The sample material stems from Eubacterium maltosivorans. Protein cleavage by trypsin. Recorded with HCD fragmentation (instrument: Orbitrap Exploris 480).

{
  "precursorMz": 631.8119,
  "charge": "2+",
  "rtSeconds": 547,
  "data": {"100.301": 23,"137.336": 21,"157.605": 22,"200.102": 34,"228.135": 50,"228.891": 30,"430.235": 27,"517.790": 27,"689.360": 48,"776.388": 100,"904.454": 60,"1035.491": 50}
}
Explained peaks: [(430.235, "y4"), (689.360, "y7"), (776.388, "y8"), (904.454, "y9"), (1035.491, "y10"), (228.135, "b2")]
Possible identities:
1. INMQSGTTPGTR: very likely
Formula: C50H87N17O19S; Bonds covered: 5 of 11; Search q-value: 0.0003; Protein: LysR family transcriptional regulator (CPZ25_014260, A0A4P9CC67); Protein's organism: Eubacterium maltosivorans; Residues the ladder does not order: I1-N2, G6-T8, P9-R12